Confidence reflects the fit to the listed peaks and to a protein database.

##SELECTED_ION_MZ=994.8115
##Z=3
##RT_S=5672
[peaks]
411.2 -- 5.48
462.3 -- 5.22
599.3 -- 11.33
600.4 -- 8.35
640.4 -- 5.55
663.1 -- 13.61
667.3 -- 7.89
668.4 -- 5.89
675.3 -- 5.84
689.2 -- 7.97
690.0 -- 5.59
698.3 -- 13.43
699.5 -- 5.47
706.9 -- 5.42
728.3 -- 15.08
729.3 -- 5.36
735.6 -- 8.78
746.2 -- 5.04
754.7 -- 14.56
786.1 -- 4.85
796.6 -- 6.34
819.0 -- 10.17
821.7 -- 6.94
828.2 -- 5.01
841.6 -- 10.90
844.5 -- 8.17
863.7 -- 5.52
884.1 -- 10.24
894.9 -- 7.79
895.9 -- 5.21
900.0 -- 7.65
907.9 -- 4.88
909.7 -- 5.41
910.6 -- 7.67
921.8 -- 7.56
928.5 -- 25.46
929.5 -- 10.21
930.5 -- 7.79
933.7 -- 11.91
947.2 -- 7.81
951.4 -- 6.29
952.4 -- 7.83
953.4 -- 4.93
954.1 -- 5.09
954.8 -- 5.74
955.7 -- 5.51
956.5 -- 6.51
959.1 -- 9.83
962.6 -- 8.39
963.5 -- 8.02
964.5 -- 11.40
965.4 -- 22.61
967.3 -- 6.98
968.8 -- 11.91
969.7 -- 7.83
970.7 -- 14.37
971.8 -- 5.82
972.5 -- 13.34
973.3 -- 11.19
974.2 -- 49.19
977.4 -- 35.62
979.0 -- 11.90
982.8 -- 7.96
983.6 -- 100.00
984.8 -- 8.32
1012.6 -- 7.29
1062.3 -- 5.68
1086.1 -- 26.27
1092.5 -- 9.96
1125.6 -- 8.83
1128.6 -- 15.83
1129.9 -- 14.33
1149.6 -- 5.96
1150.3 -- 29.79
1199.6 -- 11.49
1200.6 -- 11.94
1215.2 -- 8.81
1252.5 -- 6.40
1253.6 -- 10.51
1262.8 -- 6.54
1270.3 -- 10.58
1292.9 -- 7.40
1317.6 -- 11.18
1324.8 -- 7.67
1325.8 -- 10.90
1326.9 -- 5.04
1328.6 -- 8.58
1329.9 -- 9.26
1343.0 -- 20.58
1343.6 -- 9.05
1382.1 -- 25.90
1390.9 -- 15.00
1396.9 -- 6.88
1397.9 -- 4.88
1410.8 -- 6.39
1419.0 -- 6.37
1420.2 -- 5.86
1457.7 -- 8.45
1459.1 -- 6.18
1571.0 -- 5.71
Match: [Carbamidomethyl]-QIEQEKSELQAALEEAEASLEHEEGK
Match confidence: tentative
Other possibilities: QIE[Carbamidomethyl]QEKSELQAALEEAEASLEHEEGK (doubtful)
Same sequence; the site is what is uncertain.
Observed mass: 2981.413 Da
Assignments (first sequence): b17-H2O²⁺ (983.6); y18²⁺ (977.4); y8 (928.5); y24²⁺ (1343.0); y6 (728.3); y11 (1199.6); y5 (599.3); b23²⁺ (1325.8); b10-NH3 (1253.6); y8 isotope (929.5); b14-H2O²⁺ (819.0); b9-NH3 (1125.6); y12 (1328.6); y13 (1457.7); y8-H2O (910.6); y15²⁺ (821.7); y21²⁺ (1149.6); b3-NH3 (411.2); b12²⁺ (706.9); y4 (462.3); y14²⁺ (786.1)

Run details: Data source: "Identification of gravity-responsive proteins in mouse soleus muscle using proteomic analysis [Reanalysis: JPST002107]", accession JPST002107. The specimen is from Mus musculus. Proteins were subjected to digestion with trypsin. Instrument: LTQ Orbitrap Elite; fragmentation: CID. Fragment masses are of low resolution, good to about 0.5 m/z.